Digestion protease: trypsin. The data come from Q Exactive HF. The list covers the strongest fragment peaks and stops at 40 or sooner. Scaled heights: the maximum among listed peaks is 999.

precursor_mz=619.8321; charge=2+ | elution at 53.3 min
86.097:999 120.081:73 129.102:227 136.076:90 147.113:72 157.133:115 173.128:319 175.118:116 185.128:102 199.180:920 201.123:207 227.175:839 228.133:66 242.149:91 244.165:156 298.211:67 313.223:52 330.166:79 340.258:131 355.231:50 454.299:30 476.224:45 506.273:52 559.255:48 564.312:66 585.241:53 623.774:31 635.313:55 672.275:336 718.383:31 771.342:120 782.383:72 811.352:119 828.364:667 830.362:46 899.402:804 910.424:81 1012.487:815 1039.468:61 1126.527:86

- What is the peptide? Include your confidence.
    IIIAGVSC(cam)YSR (confidence 99%)

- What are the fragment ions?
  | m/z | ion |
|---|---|
| 86.097 | L/I immonium |
| 199.180 | a2 |
| 227.175 | b2 |
| 1012.487 | y9 |
| 899.402 | y8 |
| 828.364 | y7 |
| 672.275 | y5 |
| 340.258 | b3 |
| 771.342 | y6 |
| 175.118 | y1 |
| 157.133 | int. IA-28 |
| 185.128 | int. IA |
| 242.149 | int. IAG |
| 136.076 | Y immonium |
| 298.211 | int. IIA |
| 228.133 | int. AGV |
| 585.241 | y4 |
| 355.231 | int. IIAG |